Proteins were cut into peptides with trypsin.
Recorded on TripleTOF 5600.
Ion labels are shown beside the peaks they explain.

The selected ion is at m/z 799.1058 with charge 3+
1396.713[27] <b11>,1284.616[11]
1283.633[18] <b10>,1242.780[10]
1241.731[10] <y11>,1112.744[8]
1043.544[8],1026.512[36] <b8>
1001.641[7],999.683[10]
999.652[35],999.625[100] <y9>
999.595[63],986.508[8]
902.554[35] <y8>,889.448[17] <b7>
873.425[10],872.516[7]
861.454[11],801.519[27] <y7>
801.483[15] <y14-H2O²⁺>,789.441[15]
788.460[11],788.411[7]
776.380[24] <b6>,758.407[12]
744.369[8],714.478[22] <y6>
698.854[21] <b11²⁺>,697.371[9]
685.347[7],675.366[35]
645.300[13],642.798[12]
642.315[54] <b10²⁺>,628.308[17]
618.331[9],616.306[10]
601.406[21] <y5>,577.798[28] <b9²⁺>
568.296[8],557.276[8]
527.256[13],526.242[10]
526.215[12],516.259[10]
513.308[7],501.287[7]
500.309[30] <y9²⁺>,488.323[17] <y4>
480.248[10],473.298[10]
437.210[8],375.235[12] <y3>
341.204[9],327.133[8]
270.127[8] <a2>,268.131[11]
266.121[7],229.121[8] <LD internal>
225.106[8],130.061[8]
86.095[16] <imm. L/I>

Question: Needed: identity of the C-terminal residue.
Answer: That is arginine (R).

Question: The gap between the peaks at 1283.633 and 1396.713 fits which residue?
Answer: The distance between the peaks is 113.080, which fits the residue mass of leucine or isoleucine (L/I), 113.084.

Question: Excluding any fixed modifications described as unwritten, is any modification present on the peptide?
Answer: Yes - cyclisation to pyroglutamate on the N-terminus.

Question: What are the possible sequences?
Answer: (pyro)-QWLDLHLHQEIPTSLLILSR
Assignment confidence: 99%

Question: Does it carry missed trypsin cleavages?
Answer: None.

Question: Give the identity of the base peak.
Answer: The peak at m/z 999.625 comes from y9, that is, the last 9 residues (PTSLLILSR), charge 1+.